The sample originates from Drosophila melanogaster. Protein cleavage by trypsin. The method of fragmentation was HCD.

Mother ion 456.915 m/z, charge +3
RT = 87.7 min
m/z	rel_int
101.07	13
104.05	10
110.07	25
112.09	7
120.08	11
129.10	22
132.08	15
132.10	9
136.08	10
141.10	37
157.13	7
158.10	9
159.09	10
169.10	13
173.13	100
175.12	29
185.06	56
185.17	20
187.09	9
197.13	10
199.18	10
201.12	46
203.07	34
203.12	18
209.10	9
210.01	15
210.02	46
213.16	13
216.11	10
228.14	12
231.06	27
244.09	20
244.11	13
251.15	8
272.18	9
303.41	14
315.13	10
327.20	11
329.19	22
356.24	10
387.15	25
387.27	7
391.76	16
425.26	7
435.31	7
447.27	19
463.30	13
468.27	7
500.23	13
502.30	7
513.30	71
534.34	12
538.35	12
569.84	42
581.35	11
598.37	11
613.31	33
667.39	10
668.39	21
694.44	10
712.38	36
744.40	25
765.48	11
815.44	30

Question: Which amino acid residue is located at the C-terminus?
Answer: Arginine, i.e. R.

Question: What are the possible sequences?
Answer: {"DDLDQALLRPGR": "secure, 99%"}

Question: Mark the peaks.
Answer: y9++ at 513.30, y10++ at 569.84, a2 at 203.07, y1 at 175.12, b2 at 231.06, y3 at 329.19, y8-NH3++ at 447.27, y7++ at 391.76, imm. Q at 101.07, y5-NH3 at 581.35, y7-NH3 at 765.48, y6-NH3 at 694.44, int. DQA at 315.13, y6++ at 356.24, imm. R-NH3 at 112.09, y4-NH3 at 468.27